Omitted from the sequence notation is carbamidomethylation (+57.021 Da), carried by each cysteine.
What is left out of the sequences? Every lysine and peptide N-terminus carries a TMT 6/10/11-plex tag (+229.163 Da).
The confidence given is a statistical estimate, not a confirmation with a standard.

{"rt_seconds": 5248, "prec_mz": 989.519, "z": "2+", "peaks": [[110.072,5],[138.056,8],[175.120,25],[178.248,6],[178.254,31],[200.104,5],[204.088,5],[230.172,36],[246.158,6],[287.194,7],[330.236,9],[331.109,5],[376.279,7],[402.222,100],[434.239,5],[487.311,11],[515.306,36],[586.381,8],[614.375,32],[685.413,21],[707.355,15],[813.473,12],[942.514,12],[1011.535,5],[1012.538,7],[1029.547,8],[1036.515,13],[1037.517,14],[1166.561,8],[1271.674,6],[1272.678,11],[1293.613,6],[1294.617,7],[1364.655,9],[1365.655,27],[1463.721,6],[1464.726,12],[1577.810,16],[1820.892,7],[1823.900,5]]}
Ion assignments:
- 175.120: y1 +R
- 246.158: y2 +A
- 434.239: y4 +ST
- 707.355: y6 +LC
- 1036.515: y9 +SLE
- 1293.613: y11 +QE
- 1364.655: y12 +A
- 1463.721: y13 +V
- 287.194: b1 +G
- 402.222: b2 +D
- 515.306: b3 +I
- 614.375: b4 +V
- 685.413: b5 +A
- 813.473: b6 +Q
- 942.514: b7 +E
- 1029.547: b8 +S
- 1271.674: b10 +LE
- 1011.535: b8-H2O
- 487.311: a3
- 586.381: a4
- 200.104: int AQ
- 230.172: intact tag
- 1037.517: y9 isotope
- 1294.617: y11 isotope
Potential peptides: {"GDIVAQESLELCSTAR": "99%"}
Chemical formula: C79[13C]4H141N22[15N]O30S
Share of listed intensity explained: 71%
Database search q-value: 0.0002
Protein: Polymer-forming cytoskeletal protein (Dhaf_4436, B8FVN9)
Species: Desulfitobacterium hafniense
Observed mass: 1977.023 Da

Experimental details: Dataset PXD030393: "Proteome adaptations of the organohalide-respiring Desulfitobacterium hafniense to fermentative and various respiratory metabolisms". Biological source: Desulfitobacterium hafniense DCB-2. Recorded for this sample: strain: DCB-2; material: cells; extract: OFF-Gel peptide fraction; fraction: 01. The protease used was trypsin. The mass spectrometer used was Orbitrap Fusion Lumos, with HCD as the fragmentation method.